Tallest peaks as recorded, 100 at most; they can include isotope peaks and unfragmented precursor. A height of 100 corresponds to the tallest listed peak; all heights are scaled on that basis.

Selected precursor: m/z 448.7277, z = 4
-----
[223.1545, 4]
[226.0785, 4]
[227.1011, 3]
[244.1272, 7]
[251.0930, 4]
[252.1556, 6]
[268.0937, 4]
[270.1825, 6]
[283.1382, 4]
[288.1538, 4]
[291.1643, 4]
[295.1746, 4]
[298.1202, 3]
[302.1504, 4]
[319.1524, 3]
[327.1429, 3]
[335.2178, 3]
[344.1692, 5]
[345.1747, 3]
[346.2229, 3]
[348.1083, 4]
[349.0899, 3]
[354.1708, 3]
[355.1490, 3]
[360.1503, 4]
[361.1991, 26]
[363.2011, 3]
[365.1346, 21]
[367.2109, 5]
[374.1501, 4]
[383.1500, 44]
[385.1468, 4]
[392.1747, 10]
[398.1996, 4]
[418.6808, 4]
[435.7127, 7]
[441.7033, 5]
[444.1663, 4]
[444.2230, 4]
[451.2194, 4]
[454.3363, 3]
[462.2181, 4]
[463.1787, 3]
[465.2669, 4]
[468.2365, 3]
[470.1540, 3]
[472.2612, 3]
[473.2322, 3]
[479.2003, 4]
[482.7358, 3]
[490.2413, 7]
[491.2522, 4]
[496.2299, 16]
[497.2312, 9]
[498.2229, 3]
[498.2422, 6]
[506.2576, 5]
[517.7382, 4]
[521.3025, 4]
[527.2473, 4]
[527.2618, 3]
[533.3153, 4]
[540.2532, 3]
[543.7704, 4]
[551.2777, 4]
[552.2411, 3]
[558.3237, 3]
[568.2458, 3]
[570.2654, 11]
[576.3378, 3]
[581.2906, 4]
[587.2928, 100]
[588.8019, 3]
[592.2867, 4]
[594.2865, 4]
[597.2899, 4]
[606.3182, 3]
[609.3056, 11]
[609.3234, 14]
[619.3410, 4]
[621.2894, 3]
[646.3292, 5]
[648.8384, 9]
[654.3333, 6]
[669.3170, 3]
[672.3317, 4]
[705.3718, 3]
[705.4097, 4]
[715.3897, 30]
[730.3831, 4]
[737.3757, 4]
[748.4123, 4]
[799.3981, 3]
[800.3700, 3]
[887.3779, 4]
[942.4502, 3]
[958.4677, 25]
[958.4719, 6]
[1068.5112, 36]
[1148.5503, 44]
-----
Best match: NMHLLPQAGDKPEWR [confident]
Mods: none; Elemental formula: C79H122N24O22S; Theoretical neutral mass: 1790.8886 Da; Precursor error: -3.9 ppm; Explained intensity: 42%; Bond coverage: 10 of 14; Protein: Cyclohexanone monooxygenase (CCNA_01410, A0A0H3C9A6); Position in protein: 460-474; Observed mass: 1790.882 Da; Residues whose order the peaks leave open: N1-H3, G9-D10, W14-R15
Marked peaks: 587.2928 y(4), 383.1500 b(3), 715.3897 y(5), 361.1991 y(2), 496.2299 b(4), 609.3234 b(5), 570.2654 y(4)-NH3, 497.2312 b(4)+i, 648.8384 y(11)^2, 490.2413 y(3), 244.1272 internal DK, 435.7127 y(7)-NH3^2, 958.4719 y(8), 344.1692 y(2)-NH3, 543.7704 y(9)^2, 444.2230 y(7)^2, 468.2365 a(4), 473.2322 b(9)-NH3^2, 227.1011 internal PE

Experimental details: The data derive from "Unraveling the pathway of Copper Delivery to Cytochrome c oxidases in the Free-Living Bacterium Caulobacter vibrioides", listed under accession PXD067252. Sample organism: Caulobacter vibrioides NA1000. Sample conditions: strain: NA1000; material: whole cells. Digestion protease: trypsin. The mass spectrometer was timsTOF Pro.